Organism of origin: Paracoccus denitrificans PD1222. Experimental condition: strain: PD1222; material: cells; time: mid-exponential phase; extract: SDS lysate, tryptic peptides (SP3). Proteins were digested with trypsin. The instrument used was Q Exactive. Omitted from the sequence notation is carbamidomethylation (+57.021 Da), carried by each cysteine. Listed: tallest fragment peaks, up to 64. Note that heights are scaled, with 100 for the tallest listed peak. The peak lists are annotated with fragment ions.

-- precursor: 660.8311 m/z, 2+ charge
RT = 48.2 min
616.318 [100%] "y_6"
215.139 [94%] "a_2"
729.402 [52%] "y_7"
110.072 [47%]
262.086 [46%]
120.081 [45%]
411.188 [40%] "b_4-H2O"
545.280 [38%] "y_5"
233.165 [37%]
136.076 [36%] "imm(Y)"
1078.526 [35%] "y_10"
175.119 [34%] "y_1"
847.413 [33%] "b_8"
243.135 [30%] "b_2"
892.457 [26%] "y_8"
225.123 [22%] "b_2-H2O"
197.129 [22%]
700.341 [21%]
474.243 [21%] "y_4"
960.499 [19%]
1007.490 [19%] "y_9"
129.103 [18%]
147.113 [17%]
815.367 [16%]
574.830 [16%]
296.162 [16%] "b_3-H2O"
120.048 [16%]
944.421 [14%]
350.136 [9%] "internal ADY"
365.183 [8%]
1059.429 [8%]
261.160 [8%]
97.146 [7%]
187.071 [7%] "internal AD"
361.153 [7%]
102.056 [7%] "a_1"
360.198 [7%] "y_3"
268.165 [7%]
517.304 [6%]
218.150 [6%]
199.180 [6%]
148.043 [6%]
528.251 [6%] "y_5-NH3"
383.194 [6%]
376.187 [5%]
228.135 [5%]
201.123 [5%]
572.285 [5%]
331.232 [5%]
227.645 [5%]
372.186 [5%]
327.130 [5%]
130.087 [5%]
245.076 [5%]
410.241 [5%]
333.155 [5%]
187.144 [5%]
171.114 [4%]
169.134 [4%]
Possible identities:
- EIADYIAANANR (prob. 99%)
PTMs: none; Molecular formula: C56H89N17O20; Theoretical neutral mass: 1319.6470 Da; Protein: Bifunctional protein PutA (Pden_0943, A1B0L0); Organism: Paracoccus denitrificans; Precursor neutral mass: 1319.648 Da; Order taken from the database: E1-I2, A10-N11